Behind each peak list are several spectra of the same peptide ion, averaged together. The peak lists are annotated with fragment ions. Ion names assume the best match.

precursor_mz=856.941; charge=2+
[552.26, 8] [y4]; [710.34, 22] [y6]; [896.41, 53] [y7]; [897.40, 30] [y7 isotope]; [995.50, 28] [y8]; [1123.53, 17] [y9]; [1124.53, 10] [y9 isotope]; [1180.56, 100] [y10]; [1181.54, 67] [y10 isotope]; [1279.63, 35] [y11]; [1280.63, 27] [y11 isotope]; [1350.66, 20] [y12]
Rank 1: SFGAAVGQVWASLYTR - 0.99
Elemental formula: C79H117N21O22; Calculated mass: 1711.8682 Da; Share of listed intensity explained: 100%; Order not fixed by the main ion series: S1-A4, A11-S12, L13-R16

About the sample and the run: Organism: Zea mays. Peptides were fragmented with HCD. Fragment tolerance: 0.5 m/z.